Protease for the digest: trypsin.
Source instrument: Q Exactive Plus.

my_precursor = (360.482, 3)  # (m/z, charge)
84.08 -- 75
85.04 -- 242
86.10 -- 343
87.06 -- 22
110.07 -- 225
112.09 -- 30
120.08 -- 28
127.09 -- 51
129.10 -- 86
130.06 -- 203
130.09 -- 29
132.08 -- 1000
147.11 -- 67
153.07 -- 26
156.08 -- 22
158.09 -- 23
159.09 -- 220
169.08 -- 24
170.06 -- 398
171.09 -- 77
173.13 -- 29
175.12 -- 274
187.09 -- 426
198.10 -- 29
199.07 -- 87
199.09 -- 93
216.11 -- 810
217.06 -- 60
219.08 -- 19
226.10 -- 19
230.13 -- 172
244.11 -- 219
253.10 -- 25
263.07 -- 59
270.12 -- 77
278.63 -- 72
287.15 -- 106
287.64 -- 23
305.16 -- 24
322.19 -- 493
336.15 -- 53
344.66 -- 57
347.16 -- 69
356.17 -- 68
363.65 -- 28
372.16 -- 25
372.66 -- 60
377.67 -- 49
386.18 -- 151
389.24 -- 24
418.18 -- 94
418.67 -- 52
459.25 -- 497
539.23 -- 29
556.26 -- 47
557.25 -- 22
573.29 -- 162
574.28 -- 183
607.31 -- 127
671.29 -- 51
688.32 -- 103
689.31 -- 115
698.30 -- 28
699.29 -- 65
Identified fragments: a2 216.11 | y3 459.25 | y2 322.19 | y1 175.12 | imm. H 110.07 | imm. W 159.09 | b2 244.11 | y4 574.28 | y3++ 230.13 | y5 689.31 | M(+15.99)D internal 263.07 | y5-H2O++ 336.15 | y6++ 418.67 | y5-H2O 671.29 | y4-H2O 556.26 | imm. R-NH3 112.09 | imm. F 120.08 | y2-NH3 305.16 | y1-NH3 158.09 | y4-NH3 557.25 | b2-H2O 226.10
Proposed sequence: GWM(+15.99)DN(+0.98)HFR, probability 50% / GWM(+15.99)DNHFR at M+1, probability 40%
The 1 Da shift has two readings: isotope or deamidation.
Precursor neutral mass: 1078.424 Da